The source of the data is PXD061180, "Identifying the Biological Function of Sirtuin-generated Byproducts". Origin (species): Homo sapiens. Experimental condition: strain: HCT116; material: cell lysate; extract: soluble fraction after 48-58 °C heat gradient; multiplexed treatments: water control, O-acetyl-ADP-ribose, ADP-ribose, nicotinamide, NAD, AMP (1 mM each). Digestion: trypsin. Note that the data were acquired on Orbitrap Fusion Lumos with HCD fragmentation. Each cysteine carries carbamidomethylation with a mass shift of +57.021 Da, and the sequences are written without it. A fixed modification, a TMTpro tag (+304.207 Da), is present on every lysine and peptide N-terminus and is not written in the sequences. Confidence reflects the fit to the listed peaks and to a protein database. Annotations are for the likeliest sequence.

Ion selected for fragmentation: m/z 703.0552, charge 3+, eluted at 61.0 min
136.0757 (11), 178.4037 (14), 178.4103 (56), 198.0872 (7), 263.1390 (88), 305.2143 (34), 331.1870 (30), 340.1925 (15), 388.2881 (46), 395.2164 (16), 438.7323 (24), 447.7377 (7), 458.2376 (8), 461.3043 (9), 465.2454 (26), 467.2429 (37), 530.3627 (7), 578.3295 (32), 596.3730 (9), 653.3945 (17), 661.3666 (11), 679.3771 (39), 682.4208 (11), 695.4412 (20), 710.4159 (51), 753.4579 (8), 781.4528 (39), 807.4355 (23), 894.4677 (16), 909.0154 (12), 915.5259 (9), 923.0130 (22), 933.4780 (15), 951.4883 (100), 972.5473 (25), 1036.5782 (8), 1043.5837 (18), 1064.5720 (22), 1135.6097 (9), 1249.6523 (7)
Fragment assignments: 263.1390 [y2]; 695.4412 [y3]; 915.5259 [y5]; 972.5473 [y6]; 1043.5837 [y7]; 465.2454 [b1]; 578.3295 [b2]; 679.3771 [b3]; 807.4355 [b4]; 894.4677 [b5]; 951.4883 [b6]; 1064.5720 [b7]; 1135.6097 [b8]; 1249.6523 [b10]; 923.0130 [b12(2+)]; 661.3666 [b3-H2O]; 933.4780 [b6-H2O]; 1036.5782 [a7]; 530.3627 [int(KP)]; 596.3730 [int(YK)]; 653.3945 [int(GYK)]; 710.4159 [int(GGYK)]; 136.0757 [immonium Y]; 305.2143 [cleaved tag]
Candidate sequences:
- CLTQSGIAGGYKPF, probability 99%
Mods: only the fixed ones
Theoretical neutral mass: 2106.1429 Da
Cleavages seen: 12 of 13
Protein match: Sorcin (SRI, P30626)
Residues: 57-70
Organism: Homo sapiens
Neutral mass: 2106.144 Da
Specificity: one end was not made by the enzyme